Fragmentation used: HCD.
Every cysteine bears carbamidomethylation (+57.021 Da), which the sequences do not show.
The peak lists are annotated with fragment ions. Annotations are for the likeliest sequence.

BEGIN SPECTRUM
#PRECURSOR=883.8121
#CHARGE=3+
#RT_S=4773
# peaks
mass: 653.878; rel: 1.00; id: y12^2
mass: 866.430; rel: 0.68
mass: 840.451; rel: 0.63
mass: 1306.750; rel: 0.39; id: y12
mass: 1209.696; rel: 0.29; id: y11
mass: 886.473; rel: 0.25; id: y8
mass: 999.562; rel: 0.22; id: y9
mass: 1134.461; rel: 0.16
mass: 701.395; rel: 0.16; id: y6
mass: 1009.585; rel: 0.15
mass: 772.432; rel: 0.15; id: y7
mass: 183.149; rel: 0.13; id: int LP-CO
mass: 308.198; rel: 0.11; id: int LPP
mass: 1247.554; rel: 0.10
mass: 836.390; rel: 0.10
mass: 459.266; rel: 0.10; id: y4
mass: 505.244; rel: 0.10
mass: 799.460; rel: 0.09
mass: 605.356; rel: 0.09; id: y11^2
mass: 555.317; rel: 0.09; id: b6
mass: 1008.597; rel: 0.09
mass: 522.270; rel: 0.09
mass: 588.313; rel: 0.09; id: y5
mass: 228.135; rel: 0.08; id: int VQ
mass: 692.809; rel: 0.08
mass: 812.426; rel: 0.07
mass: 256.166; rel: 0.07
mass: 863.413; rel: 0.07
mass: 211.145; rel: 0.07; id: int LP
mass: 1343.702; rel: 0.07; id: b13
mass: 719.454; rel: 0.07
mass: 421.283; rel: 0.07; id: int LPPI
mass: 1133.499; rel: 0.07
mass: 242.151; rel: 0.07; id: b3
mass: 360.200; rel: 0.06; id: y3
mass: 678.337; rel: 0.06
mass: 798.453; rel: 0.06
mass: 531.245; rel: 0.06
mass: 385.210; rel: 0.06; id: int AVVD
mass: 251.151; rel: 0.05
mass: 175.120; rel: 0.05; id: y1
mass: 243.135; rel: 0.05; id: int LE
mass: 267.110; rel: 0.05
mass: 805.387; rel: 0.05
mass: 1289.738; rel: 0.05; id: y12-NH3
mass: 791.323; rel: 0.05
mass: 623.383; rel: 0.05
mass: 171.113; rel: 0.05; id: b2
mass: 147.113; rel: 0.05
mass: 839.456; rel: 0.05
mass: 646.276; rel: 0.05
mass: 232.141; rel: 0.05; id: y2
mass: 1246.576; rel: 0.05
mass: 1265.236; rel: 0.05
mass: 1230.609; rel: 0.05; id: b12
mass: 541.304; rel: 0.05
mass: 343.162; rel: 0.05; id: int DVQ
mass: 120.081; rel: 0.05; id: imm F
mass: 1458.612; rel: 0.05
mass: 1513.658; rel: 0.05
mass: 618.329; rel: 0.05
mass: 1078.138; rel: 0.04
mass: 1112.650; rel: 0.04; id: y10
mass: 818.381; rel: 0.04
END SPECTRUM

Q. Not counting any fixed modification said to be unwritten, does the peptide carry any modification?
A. No, none.

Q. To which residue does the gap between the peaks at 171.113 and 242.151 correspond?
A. Measured gap 71.038 versus residue mass 71.037: a match to alanine (A).

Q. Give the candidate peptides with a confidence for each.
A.
#1 IGAVVDVQFDEGLPPILNALEVQGR	99%

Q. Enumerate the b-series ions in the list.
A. b2, b3, b6, b12 and b13.

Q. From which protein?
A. ATP synthase F(1) complex subunit beta, mitochondrial (ATP5F1B, P06576), residues 67 to 91.